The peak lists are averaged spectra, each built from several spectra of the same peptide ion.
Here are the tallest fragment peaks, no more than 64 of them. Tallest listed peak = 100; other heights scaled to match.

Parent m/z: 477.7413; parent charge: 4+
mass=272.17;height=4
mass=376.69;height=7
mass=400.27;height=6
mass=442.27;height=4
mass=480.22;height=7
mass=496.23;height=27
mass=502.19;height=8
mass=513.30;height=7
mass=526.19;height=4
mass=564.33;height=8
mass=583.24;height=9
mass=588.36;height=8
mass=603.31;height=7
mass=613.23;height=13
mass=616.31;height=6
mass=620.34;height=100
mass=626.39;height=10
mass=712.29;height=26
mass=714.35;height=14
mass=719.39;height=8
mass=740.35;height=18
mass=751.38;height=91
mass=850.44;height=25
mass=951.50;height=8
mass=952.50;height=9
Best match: DQYNHSVLTVMGYKPR [fairly high, 90%]
Monoisotopic mass: 1906.9360 Da
Matched intensity: 60%
Backbone bonds with an ion: 5 of 15
Fragment assignments:
- y_2, 272.17
- y_5, 620.34
- y_6, 751.38
- y_7, 850.44
- y_8, 951.50
- y_5-NH3, 603.31
- internal MGYK, 480.22
- internal YNHS, 502.19
- y_8 13C, 952.50

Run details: The sample derives from Zea mays. Fragmentation was carried out by CID.